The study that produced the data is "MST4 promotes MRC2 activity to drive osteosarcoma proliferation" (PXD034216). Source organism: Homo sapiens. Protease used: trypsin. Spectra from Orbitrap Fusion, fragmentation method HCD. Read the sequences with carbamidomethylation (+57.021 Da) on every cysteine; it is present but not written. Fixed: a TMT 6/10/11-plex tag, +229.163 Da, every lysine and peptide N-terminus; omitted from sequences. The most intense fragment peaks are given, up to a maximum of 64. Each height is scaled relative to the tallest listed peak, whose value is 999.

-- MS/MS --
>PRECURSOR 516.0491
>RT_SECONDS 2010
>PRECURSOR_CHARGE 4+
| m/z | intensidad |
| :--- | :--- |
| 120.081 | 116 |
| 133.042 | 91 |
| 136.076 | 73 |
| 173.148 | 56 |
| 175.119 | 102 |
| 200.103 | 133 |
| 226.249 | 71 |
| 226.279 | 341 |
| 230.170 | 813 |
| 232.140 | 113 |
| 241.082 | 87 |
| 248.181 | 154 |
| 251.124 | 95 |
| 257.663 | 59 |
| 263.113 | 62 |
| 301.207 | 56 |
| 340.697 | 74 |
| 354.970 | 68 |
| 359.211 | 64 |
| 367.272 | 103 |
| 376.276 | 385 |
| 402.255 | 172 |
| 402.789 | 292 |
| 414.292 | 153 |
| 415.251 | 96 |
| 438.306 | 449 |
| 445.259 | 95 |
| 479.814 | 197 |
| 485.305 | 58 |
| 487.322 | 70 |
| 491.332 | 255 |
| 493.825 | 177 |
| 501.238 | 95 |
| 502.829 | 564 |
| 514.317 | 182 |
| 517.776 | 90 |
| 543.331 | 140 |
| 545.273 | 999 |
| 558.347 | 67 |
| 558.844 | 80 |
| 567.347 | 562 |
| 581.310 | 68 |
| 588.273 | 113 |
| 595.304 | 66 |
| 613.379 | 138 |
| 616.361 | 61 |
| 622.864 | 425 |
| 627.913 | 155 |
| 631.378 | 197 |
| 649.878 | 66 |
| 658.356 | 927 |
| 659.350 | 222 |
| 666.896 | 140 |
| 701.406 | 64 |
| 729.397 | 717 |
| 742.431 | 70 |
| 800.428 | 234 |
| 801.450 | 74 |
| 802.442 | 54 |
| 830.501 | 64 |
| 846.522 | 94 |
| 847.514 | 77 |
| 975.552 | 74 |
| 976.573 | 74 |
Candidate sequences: {"EADLAAQEEAAKK": "99%"}
Precursor mass error: -2.4 ppm | Explained intensity: 63% | Cleavages seen: 11 of 12 | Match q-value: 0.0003 | From protein: Large ribosomal subunit protein uL11m (MRPL11, Q9Y3B7) | Residues whose order the peaks leave open: A2-D3
Peak assignments: 376.276 is y1 +K; 367.272 is y2^2 +K; 402.789 is y3^2 +A; 438.306 is y4^2 +A; 502.829 is y5^2 +E; 567.347 is y6^2 +E; 631.378 is y7^2 +Q; 666.896 is y8^2 +A; 359.211 is b1 +E; 545.273 is b3 +AD; 658.356 is b4 +L; 729.397 is b5 +A; 800.428 is b6 +A; 493.825 is y5-H2O^2; 558.347 is y6-H2O^2; 558.844 is y6-NH3^2; 622.864 is y7-NH3^2; 402.255 is a2; 701.406 is a5; 200.103 is int(AQ); 230.170 is whole tag